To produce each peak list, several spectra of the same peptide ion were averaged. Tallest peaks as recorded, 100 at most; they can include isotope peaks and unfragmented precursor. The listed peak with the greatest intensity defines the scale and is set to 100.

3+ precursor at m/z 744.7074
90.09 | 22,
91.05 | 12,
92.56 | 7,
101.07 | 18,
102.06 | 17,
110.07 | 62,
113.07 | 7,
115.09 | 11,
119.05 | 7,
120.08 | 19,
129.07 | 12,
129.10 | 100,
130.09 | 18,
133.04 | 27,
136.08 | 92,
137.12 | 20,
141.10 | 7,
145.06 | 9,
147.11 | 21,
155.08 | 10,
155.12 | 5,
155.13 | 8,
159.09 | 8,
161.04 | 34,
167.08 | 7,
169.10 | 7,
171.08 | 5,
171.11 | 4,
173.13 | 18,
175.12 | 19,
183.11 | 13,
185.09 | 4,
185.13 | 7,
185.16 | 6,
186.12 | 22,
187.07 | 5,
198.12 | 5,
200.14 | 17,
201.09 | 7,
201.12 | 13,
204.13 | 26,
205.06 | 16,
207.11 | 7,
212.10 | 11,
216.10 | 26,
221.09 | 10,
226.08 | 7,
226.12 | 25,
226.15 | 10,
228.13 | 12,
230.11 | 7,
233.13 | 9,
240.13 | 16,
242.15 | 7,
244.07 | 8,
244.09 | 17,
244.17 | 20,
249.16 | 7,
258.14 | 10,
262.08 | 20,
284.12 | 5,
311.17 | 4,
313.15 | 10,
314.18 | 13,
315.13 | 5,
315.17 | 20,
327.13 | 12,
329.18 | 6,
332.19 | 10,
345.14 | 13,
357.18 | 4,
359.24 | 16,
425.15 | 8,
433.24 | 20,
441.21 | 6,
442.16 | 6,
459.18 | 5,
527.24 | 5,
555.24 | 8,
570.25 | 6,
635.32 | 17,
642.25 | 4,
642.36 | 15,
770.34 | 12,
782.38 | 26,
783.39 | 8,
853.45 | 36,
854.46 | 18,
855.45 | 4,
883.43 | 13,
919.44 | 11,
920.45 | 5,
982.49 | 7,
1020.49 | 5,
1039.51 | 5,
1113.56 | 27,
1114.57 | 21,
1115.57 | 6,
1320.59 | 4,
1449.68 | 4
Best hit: ISGAENIVKNDATHFCVTQGK
P(correct): 99%
Other contenders: nothing close
PTMs: none; Share of listed intensity explained: 41%; Cleavages seen: 12 of 20; Organism: Escherichia coli; Order not fixed by the main ion series: I1-S2, E5-K9, N10-A12, C16-V17
Matched peaks: 147.11 [y1 +K], 204.13 [y2 +G], 332.19 [y3 +Q], 433.24 [y4 +T], 635.32 [y6 +CV], 782.38 [y7 +F], 919.44 [y8 +H], 1020.49 [y9 +T], 1320.59 [y12 +NDA], 201.12 [b2 +IS], 258.14 [b3 +G], 329.18 [b4 +A], 129.10 [y1-H2O], 130.09 [y1-NH3], 186.12 [y2-H2O], 314.18 [y3-H2O], 315.17 [y3-NH3], 183.11 [b2-H2O], 240.13 [b3-H2O], 311.17 [b4-H2O], 555.24 [b6-NH3], 173.13 [a2], 216.10 [internal SGA], 315.13 [internal AEN], 345.14 [internal SGAE], 357.18 [internal ENI], 101.07 [imm(Q)], 102.06 [imm(E)], 110.07 [imm(H)], 120.08 [imm(F)], 783.39 [y7 isotope], 920.45 [y8 isotope]

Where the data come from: Taxonomy: Escherichia coli. The peptide ions were fragmented by HCD.